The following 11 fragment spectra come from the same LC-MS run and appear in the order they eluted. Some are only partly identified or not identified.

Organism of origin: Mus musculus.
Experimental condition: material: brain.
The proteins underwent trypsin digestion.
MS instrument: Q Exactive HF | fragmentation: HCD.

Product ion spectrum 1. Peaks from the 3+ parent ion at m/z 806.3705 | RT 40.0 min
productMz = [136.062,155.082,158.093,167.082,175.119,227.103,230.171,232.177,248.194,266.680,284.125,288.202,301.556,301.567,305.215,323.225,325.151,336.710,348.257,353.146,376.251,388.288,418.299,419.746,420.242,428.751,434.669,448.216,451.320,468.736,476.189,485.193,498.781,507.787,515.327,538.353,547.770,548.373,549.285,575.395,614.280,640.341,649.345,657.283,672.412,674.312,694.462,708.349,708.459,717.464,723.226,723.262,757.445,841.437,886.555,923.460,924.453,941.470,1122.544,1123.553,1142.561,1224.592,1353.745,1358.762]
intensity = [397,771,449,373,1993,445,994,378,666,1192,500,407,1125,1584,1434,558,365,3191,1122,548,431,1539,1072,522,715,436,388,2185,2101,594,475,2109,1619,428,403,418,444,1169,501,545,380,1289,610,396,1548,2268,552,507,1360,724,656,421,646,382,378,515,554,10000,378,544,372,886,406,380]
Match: [TMTpro]-ARAS[Phospho]PSAS[Phospho]PADPGLPEGSER at M+1 70%; or [TMTpro]-ARAS[Phospho]PS[Phospho]ASPADPGLPEGSER at M+1 20%
Matched peaks (best match): 175.119 is y1 | 448.216 is y4 | 674.312 is y6 | 941.470 is y9 | 1224.592 is y12 | 376.251 is b1 | 266.680 is b2++ | 158.093 is y1-NH3 | 657.283 is y6-NH3 | 923.460 is y9-H2O | 515.327 is b2-NH3 | 672.412 is b4-H3PO4 | 336.710 is b4-H3PO4++ | 428.751 is b6-H3PO4++ | 468.736 is b6-H2O++ | 547.770 is b8-H3PO4++ | 348.257 is a1 | 575.395 is a3 | 155.082 is PG internal | 227.103 is PE internal | 284.125 is PAD internal | 305.215 is intact tag

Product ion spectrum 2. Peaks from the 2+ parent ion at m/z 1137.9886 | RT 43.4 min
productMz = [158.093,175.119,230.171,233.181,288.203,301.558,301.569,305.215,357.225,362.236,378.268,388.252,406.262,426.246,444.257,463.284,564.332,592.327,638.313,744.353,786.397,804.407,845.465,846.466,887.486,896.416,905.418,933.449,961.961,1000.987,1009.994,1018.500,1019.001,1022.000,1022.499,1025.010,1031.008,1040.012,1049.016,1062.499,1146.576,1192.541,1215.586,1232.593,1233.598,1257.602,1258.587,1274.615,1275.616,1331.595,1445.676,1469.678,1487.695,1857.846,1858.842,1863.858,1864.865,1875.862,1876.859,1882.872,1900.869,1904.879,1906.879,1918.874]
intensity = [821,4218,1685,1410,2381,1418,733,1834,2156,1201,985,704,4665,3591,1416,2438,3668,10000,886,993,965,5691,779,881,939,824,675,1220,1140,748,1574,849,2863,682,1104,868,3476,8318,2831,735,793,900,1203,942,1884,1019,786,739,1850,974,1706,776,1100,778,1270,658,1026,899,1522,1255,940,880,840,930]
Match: [TMTpro]-TGEPDEEEGT[Phospho]FRSS[Phospho]IR at M+1 75%; or [TMTpro]-TGEPDEEEGT[Phospho]FRS[Phospho]SIR at M+1 10%; or [TMTpro]-TGEPDEEEGTFRS[Phospho]S[Phospho]IR at M+1 10%
Matched peaks (best match): 175.119 is y1 | 288.203 is y2 | 406.262 is b1 | 463.284 is b2 | 592.327 is b3 | 804.407 is b5 | 933.449 is b6 | 1062.499 is b7 | 158.093 is y1-NH3 | 357.225 is y3-H3PO4 | 444.257 is y4-H3PO4 | 786.397 is b5-H2O | 1331.595 is b10-H3PO4 | 378.268 is a1 | 564.332 is a3 | 305.215 is intact tag

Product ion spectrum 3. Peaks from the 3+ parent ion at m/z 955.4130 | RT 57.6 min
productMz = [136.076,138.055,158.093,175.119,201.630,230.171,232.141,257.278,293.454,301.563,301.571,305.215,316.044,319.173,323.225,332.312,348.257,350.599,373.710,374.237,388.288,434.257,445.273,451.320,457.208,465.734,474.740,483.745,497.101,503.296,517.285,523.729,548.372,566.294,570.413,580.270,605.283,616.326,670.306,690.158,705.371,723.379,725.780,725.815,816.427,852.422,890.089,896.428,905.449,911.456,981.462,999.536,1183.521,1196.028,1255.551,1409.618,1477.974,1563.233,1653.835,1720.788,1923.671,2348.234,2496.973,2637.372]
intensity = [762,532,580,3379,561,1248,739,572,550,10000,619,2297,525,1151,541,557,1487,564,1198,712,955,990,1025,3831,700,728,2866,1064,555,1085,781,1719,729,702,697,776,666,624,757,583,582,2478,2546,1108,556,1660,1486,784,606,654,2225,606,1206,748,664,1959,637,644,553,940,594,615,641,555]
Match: [TMTpro]-S[Phospho]RSESDLS[Phospho]QPESDEEGYALSGR at M+1 60%; or [TMTpro]-SRS[Phospho]ESDLS[Phospho]QPESDEEGYALSGR at M+1 25%; or something unlisted 15%
Matched peaks (best match): 175.119 is y1 | 232.141 is y2 | 319.173 is y3 | 503.296 is y5 | 723.379 is y7 | 852.422 is y8 | 981.462 is y9 | 1183.521 is y11 | 1409.618 is y13 | 523.729 is b6++ | 580.270 is b7++ | 158.093 is y1-NH3 | 705.371 is y7-H2O | 373.710 is b4-H3PO4++ | 457.208 is b5-H2O++ | 474.740 is b6-H3PO4++ | 136.076 is imm(Y) | 305.215 is intact tag

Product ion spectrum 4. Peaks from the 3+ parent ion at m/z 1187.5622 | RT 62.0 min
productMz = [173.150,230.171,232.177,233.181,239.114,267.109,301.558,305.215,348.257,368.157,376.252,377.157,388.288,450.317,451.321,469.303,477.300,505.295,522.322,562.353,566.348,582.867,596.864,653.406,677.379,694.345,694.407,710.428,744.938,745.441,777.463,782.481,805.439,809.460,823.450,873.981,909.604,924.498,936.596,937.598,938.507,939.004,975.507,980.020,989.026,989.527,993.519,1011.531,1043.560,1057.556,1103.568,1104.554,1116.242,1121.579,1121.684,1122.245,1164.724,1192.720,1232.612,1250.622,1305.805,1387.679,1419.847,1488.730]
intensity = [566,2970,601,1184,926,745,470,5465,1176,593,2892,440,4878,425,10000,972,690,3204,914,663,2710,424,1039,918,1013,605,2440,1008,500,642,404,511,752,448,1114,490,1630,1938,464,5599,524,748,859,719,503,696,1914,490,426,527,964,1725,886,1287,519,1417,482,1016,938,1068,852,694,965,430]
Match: [TMTpro]-AEK[TMTpro]PSALNS[Phospho]EEETHEQS[Phospho]TEQDK[TMTpro] at M+1 95%
Chemical formula: C124[13C]21H236N32[15N]6O60P2 | Stretches of unproven order: P4-S5, S9-S17
Matched peaks: 451.321 is y1 | 566.348 is y2 | 694.407 is y3 | 823.450 is y4 | 924.498 is y5 | 376.252 is b1 | 505.295 is b2 | 937.598 is b3 | 469.303 is b3++ | 1121.684 is b5 | 1192.720 is b6 | 596.864 is b6++ | 1305.805 is b7 | 653.406 is b7++ | 1419.847 is b8 | 710.428 is b8++ | 677.379 is y3-NH3 | 805.439 is y4-H2O | 993.519 is y6-H3PO4 | 1121.579 is y7-H3PO4 | 1250.622 is y8-H3PO4 | 1387.679 is y9-H3PO4 | 694.345 is y9-H3PO4++ | 1488.730 is y10-H3PO4 | 744.938 is b9-H3PO4++ | 809.460 is b10-H3PO4++ | 873.981 is b11-H3PO4++ | 938.507 is b12-H3PO4++ | 989.026 is b13-H3PO4++ | 1057.556 is b14-H3PO4++ | 348.257 is a1 | 477.300 is a2 | 909.604 is a3 | 1164.724 is a6 | 239.114 is TH internal | 267.109 is HE internal | 368.157 is ETH internal | 562.353 is EK[TMTpro] internal | 305.215 is intact tag | 745.441 is b9-H3PO4++ iso1 | 939.004 is b12-H3PO4++ iso1 | 989.527 is b13-H3PO4++ iso1

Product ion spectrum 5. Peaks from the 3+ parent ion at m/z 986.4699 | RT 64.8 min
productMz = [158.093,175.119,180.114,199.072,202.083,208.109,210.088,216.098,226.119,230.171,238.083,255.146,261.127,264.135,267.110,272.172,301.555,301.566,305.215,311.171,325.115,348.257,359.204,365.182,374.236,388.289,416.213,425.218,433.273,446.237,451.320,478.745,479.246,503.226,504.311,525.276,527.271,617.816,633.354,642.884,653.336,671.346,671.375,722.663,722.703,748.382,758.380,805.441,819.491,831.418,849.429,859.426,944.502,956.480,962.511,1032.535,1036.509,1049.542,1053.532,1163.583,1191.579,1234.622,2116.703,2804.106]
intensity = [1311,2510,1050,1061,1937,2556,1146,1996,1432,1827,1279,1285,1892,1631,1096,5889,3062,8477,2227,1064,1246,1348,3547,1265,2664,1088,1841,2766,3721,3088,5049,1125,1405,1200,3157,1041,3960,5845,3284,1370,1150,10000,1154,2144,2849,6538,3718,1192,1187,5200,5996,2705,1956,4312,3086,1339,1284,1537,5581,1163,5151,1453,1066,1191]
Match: [TMTpro]-QAEDTISNASSQLSS[Phospho]PPTSPQSSPR at M+1 65%; or [TMTpro]-QAEDTISNASSQLS[Phospho]SPPTSPQSSPR at M+1 20%; or [TMTpro]-QAEDTISNASS[Phospho]QLSSPPTSPQSSPR at M+1 5%; or [TMTpro]-QAEDTISNAS[Phospho]SQLSSPPTSPQSSPR at M+1 5%
Matched peaks (best match): 175.119 is y1 | 272.172 is y2 | 359.204 is y3 | 446.237 is y4 | 671.346 is y6 | 758.380 is y7 | 859.426 is y8 | 956.480 is y9 | 478.745 is y9++ | 1053.532 is y10 | 527.271 is y10++ | 433.273 is b1 | 504.311 is b2 | 633.354 is b3 | 748.382 is b4 | 849.429 is b5 | 962.511 is b6 | 1049.542 is b7 | 1163.583 is b8 | 1234.622 is b9 | 158.093 is y1-NH3 | 255.146 is y2-NH3 | 653.336 is y6-H2O | 1036.509 is y10-NH3 | 831.418 is b5-H2O | 944.502 is b6-H2O | 202.083 is SN internal | 216.098 is SQ internal | 226.119 is PQ internal | 416.213 is TISN internal | 305.215 is intact tag | 479.246 is y9++ iso1

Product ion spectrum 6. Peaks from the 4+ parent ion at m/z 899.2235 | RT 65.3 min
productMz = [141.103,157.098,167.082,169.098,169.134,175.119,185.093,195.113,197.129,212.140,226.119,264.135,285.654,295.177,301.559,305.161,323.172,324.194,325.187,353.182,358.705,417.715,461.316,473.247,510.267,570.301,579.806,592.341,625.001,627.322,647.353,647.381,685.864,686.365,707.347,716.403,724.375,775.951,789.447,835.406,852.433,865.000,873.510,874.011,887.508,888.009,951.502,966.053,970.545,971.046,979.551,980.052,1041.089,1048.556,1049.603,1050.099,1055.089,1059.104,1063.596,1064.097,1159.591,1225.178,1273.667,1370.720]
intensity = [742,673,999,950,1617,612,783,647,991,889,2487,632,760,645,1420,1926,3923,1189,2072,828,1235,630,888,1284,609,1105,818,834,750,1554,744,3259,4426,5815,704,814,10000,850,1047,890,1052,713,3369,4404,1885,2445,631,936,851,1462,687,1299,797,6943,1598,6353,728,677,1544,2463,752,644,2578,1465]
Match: [TMTpro]-RAN[Deamidated]SVQAARPAPAPVPS[Phospho]PAPPQPVQPGPPGGSR 90%
Chemical formula: C148[13C]7H251N46[15N]2O48P | Stretches of unproven order: A2-N3, S4-A19, P21-Q22, P29-S32
Matched peaks: 175.119 is y1 | 473.247 is y5 | 570.301 is y6 | 285.654 is y6++ | 627.322 is y7 | 724.375 is y8 | 852.433 is y9 | 951.502 is y10 | 1048.556 is y11 | 1273.667 is y13 | 1370.720 is y14 | 685.864 is y14++ | 461.316 is b1 | 647.381 is b3 | 324.194 is b3++ | 305.161 is y7-H2O++ | 707.347 is y8-NH3 | 835.406 is y9-NH3 | 417.715 is y9-H2O++ | 1159.591 is y12-NH3 | 579.806 is y12-H2O++ | 716.403 is b4-H2O | 358.705 is b4-H2O++ | 789.447 is b13-H2O++ | 887.508 is b15-H2O++ | 979.551 is b17-H3PO4++ | 1063.596 is b19-H3PO4++ | 141.103 is PA-CO internal | 169.098 is PA internal | 169.134 is PV-CO internal | 195.113 is PP internal | 197.129 is PV internal | 226.119 is PQ internal | 323.172 is PPQ internal | 325.187 is QPV internal | 647.353 is PPQPVQ internal | 686.365 is y14++ iso1 | 888.009 is b15-H2O++ iso1 | 980.052 is b17-H3PO4++ iso1 | 1064.097 is b19-H3PO4++ iso1

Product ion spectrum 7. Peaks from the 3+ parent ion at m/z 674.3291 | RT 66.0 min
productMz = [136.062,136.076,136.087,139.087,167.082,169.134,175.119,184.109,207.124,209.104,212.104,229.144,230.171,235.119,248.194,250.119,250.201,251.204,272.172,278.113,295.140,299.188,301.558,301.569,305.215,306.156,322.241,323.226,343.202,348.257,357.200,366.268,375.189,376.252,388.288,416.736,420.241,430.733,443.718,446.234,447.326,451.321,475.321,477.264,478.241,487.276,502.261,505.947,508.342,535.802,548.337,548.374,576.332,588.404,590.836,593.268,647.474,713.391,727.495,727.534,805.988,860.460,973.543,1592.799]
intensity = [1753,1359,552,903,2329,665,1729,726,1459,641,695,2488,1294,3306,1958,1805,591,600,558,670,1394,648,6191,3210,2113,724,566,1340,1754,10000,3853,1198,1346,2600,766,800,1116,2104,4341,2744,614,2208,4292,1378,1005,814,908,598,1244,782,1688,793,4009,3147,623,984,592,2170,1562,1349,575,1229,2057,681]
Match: [TMTpro]-DGVHFLPHASSSAQS[Phospho]P 70%; or [TMTpro]-DGVHFLPHASSS[Phospho]AQSP 10%; or [TMTpro]-DGVHFLPHASS[Phospho]SAQSP 5%; or something unlisted 15%
Matched peaks (best match): 420.241 is b1 | 477.264 is b2 | 576.332 is b3 | 713.391 is b4 | 357.200 is b4++ | 860.460 is b5 | 430.733 is b5++ | 973.543 is b6 | 487.276 is b6++ | 535.802 is b7++ | 548.337 is a3 | 305.215 is intact tag

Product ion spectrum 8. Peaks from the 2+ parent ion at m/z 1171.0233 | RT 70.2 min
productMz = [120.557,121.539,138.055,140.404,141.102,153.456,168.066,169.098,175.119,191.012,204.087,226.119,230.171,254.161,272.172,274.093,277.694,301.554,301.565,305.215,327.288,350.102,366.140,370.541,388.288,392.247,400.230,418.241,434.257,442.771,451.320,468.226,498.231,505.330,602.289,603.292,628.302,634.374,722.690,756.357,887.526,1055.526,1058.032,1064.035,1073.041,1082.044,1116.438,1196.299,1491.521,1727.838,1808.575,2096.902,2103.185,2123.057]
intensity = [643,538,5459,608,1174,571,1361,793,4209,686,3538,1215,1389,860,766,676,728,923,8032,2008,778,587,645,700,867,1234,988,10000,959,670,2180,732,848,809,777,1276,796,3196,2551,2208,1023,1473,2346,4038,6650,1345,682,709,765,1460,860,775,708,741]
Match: [TMTpro]-SLEPRPWS[Phospho]STDS[Phospho]DGSVR at M+1 25%; or [TMTpro]-SLEPRPWSS[Phospho]TDS[Phospho]DGSVR at M+1 20%; or [TMTpro]-SLEPRPWSST[Phospho]DS[Phospho]DGSVR at M+1 20%; or something unlisted 35%
Matched peaks (best match): 175.119 is y1 | 418.241 is y4 | 392.247 is b1 | 505.330 is b2 | 634.374 is b3 | 887.526 is b5 | 400.230 is y4-H2O | 602.289 is y6-H3PO4 | 305.215 is intact tag | 603.292 is y6-H3PO4 iso1

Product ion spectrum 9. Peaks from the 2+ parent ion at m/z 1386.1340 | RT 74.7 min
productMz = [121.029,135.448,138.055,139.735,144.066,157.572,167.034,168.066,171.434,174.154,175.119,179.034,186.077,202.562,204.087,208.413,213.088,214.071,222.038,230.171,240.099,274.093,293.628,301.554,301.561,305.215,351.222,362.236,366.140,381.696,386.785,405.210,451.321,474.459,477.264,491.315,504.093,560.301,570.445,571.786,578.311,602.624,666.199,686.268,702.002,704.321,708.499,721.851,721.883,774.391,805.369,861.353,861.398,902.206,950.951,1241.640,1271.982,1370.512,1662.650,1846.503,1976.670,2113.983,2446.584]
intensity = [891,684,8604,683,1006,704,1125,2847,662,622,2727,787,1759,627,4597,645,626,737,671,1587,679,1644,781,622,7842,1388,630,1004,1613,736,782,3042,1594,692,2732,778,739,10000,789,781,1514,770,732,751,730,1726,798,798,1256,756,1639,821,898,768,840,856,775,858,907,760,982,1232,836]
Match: [TMTpro]-GDT[Phospho]PPPETITDTNLETPSDTER at M+1 30%; or [TMTpro]-GDTPPPET[Phospho]ITDTNLETPSDTER at M+1 30%; or [TMTpro]-GDTPPPETIT[Phospho]DTNLETPSDTER at M+1 15%; or [TMTpro]-GDTPPPETITDT[Phospho]NLETPSDTER at M+1 10%; or something unlisted 15%
Matched peaks (best match): 175.119 is y1 | 405.210 is y3 | 704.321 is y6 | 805.369 is y7 | 362.236 is b1 | 477.264 is b2 | 950.951 is y17-H2O++ | 560.301 is b3-H3PO4 | 305.215 is intact tag

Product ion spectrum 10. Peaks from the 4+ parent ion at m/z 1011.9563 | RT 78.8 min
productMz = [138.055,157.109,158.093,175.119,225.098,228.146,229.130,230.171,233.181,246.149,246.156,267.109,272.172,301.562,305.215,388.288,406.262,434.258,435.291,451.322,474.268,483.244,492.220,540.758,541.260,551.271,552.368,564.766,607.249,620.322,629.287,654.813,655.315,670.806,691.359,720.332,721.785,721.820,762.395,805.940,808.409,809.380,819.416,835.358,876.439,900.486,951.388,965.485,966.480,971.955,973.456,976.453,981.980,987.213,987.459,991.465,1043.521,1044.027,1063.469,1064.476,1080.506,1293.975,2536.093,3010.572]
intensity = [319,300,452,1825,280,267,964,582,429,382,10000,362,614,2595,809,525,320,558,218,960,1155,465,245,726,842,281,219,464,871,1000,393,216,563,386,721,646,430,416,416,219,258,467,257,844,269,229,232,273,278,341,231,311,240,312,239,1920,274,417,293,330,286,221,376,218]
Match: [TMTpro]-EGEAAGGDHET[Phospho]ESTSDK[TMTpro]ETDIDDRYGDLDAR at M+2 65%; or [TMTpro]-EGEAAGGDHETES[Phospho]TSDK[TMTpro]ETDIDDRYGDLDAR at M+2 10%; or [TMTpro]-EGEAAGGDHETESTS[Phospho]DK[TMTpro]ETDIDDRYGDLDAR at M+2 10%; or [TMTpro]-EGEAAGGDHETEST[Phospho]SDK[TMTpro]ETDIDDRYGDLDAR at M+2 5%
Matched peaks (best match): 175.119 is y1 | 246.156 is y2 | 474.268 is y4 | 809.380 is y7 | 965.485 is y8 | 483.244 is y8++ | 1080.506 is y9 | 540.758 is y9++ | 654.813 is y11++ | 1043.521 is y15++ | 434.258 is b1 | 620.322 is b3 | 691.359 is b4 | 762.395 is b5 | 819.416 is b6 | 876.439 is b7 | 991.465 is b8 | 564.766 is b9++ | 629.287 is b10++ | 157.109 is y1-H2O | 158.093 is y1-NH3 | 228.146 is y2-H2O | 229.130 is y2-NH3 | 973.456 is b8-H2O | 670.806 is b11-H3PO4++ | 406.262 is a1 | 267.109 is HE internal | 492.220 is DRYG internal | 305.215 is intact tag | 541.260 is y9++ iso1 | 655.315 is y11++ iso1 | 966.480 is y8 iso1 | 1044.027 is y15++ iso1

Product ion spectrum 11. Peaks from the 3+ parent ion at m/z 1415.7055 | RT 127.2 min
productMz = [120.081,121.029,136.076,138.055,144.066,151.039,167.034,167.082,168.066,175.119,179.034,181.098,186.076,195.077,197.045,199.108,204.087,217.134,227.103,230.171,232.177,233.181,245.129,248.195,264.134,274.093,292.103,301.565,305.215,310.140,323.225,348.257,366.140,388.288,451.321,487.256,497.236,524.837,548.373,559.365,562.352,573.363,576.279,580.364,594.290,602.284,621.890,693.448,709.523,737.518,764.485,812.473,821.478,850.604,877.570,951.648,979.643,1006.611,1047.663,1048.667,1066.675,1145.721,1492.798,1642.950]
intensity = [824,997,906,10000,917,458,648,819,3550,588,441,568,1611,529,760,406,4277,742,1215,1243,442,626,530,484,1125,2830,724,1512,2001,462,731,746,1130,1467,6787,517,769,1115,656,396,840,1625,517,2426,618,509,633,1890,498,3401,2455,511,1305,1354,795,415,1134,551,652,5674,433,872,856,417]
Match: [TMTpro]-K[TMTpro]LES[Phospho]PPPSTNPFLEDETT[Phospho]PEMEELALEK[TMTpro] at M+1 70%; or [TMTpro]-K[TMTpro]LES[Phospho]PPPSTNPFLEDET[Phospho]TPEMEELALEK[TMTpro] at M+1 25%
Matched peaks (best match): 451.321 is y1 | 580.364 is y2 | 693.448 is y3 | 764.485 is y4 | 877.570 is y5 | 1006.611 is y6 | 1492.798 is y10 | 737.518 is b1 | 850.604 is b2 | 979.643 is b3 | 562.352 is y2-H2O | 1048.667 is b4-H3PO4 | 524.837 is b4-H3PO4++ | 1145.721 is b5-H3PO4 | 573.363 is b5-H3PO4++ | 621.890 is b6-H3PO4++ | 821.478 is b10-H3PO4++ | 709.523 is a1 | 951.648 is a3 | 199.108 is PE-CO internal | 217.134 is PF-CO internal | 227.103 is PE internal | 245.129 is PF internal | 487.256 is PFLE internal | 497.236 is PPSTN internal | 594.290 is PPPSTN internal | 602.284 is PFLED internal | 120.081 is imm(F) | 305.215 is intact tag